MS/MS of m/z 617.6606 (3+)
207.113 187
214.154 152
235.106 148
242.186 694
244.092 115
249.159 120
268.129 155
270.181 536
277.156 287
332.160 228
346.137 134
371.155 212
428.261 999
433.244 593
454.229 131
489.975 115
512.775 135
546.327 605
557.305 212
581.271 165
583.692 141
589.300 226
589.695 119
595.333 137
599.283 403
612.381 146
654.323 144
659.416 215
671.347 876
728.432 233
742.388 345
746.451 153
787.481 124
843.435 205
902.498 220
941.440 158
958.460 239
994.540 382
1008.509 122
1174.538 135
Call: [+57.0215]-VLYLLSFDTANEPVGR (confidence 0.75)
Explained peaks:
428.261: y4
557.305: y5
671.347: y6
742.388: y7
843.435: y8
958.460: y9
270.181: b2
433.244: b3
546.327: b4
659.416: b5
746.451: b6
654.323: y6-NH3
941.440: y9-NH3
1174.538: y11-H2O
728.432: b6-H2O
242.186: a2
207.113: int SF-CO
235.106: int SF
244.092: int NE
249.159: int LY-CO
277.156: int LY

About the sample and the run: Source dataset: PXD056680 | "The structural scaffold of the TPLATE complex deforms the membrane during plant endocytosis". The sample material stems from Arabidopsis thaliana. Proteolysis: trypsin.